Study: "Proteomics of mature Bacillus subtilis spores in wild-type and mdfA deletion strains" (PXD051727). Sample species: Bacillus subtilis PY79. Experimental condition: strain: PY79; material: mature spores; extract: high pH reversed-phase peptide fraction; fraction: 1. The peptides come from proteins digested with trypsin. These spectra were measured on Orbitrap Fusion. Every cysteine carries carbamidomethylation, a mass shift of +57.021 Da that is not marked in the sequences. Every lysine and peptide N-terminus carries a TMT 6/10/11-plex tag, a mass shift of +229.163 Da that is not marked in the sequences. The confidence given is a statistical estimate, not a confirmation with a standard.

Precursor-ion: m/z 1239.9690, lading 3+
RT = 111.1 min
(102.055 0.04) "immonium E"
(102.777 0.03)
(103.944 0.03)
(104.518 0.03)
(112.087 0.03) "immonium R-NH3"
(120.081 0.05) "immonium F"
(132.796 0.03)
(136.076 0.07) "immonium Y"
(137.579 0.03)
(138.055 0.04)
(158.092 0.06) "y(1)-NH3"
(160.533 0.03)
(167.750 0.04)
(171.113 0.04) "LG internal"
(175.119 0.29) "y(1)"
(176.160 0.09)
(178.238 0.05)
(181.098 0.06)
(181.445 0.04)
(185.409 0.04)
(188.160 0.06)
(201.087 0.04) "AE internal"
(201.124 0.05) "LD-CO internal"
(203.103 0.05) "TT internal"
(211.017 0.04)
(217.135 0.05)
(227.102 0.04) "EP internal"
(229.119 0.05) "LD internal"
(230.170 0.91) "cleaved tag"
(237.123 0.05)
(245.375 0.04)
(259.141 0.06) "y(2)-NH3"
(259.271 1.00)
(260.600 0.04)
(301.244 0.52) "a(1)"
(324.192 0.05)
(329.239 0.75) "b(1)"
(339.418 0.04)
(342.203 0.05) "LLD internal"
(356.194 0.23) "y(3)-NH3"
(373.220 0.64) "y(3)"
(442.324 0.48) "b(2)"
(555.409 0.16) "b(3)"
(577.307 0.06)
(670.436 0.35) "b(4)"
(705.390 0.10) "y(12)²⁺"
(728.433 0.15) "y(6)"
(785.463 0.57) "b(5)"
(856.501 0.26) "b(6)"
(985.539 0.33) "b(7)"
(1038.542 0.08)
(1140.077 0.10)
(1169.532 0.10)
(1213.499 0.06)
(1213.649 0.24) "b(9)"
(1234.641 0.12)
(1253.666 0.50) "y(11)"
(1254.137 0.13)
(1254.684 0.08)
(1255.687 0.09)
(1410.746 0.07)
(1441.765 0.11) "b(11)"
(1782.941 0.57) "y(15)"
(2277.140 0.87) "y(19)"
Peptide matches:
#1 VLLDDAELDLDTTYEPFERPLGEELLEPTR	0.99
Modifications: only the fixed ones | Error: -0.6 ppm | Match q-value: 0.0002 | Protein match: Phosphoribosylformylglycinamidine cyclo-ligase (purM, P12043) | Position in protein: 197-226 | Protein's organism: Bacillus subtilis | Observed mass: 3716.885 Da | Order not shown by the fragments: L8-D9, L10-D11, T12-E15, P16-E18, P20-E24, L25-E27, P28-T29